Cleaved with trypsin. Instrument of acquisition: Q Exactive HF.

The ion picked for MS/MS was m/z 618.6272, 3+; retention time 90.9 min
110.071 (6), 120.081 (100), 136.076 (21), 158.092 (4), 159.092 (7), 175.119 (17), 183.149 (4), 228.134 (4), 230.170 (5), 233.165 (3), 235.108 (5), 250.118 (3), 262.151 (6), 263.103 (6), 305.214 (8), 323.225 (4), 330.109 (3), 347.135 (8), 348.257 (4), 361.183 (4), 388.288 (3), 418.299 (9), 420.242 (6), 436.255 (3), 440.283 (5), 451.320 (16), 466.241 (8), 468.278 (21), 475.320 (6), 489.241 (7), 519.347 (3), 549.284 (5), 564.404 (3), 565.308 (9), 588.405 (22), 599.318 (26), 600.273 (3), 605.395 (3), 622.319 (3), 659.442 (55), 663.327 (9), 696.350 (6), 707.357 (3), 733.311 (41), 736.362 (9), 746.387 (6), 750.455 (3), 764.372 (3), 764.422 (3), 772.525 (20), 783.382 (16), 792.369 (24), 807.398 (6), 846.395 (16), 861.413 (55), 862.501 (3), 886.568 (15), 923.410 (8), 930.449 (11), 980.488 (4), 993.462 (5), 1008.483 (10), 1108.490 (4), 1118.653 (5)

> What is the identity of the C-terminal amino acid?
Arginine [R].

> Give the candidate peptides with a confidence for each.
[+304.2071]-YMFDFLDEQADR - almost certain

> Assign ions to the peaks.
120.081 -> immonium F, 136.076 -> immonium Y, 158.092 -> y(1)-NH3, 175.119 -> y(1), 235.108 -> internal-FD-CO, 263.103 -> internal-FD, 305.214 -> whole tag, 361.183 -> y(3), 440.283 -> a(1), 468.278 -> b(1), 489.241 -> y(4), 599.318 -> b(2), 600.273 -> y(5)-H2O, 733.311 -> y(6), 746.387 -> b(3), 846.395 -> y(7), 861.413 -> b(4), 980.488 -> a(5), 993.462 -> y(8), 1008.483 -> b(5), 1108.490 -> y(9)